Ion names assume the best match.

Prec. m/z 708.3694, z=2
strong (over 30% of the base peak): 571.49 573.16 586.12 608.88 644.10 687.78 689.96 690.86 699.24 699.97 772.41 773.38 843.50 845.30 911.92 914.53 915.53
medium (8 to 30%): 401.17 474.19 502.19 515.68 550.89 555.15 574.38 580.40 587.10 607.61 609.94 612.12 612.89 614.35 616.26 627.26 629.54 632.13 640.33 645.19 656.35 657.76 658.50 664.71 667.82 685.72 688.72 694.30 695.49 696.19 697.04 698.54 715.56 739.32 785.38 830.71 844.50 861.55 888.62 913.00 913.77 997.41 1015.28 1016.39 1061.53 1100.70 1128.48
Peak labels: 401.17 -> y(3) +LLR | 571.49 -> y(5) +GI | 658.50 -> y(6) +S | 772.41 -> y(8) +GG | 843.50 -> y(9) +A | 914.53 -> y(10) +A | 1100.70 -> y(11) +W | 550.89 -> y(11) 2+ | 502.19 -> b(4) | 573.16 -> b(5) +A | 644.10 -> b(6) +A | 845.30 -> b(9) +GGS | 1128.48 -> b(12) +GIL | 640.33 -> y(6)-H2O | 555.15 -> b(5)-H2O | 997.41 -> b(11)-H2O | 474.19 -> a(4) | 616.26 -> a(6) | 699.24 -> precursor-H2O 2+ | 645.19 -> b(6) M+1 | 773.38 -> y(8) M+1 | 844.50 -> y(9) M+1 | 915.53 -> y(10) M+1
Leading candidate: DEAWAAGGSGILLR
Probability: 0.99
Modified residues: none
Formula: C62H98N18O20
Theoretical neutral mass: 1414.7205 Da
Mass error: +2.7 ppm
Matched intensity: 45%
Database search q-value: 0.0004
Protein match: Photosystem II stability/assembly factor (KP509_10G037400, A0A8T2U0Z2)
Residues: 350-363
Taxon: Ceratopteris richardii
Neutral mass: 1414.724 Da

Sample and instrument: The sample material stems from Ceratopteris richardii. Sample conditions: run type: fraction series; material: frond extract; extract: native extract, size exclusion chromatography. Digestion enzyme: trypsin. Measured on Orbitrap Fusion. Fragment m/z values are accurate only to about 0.5.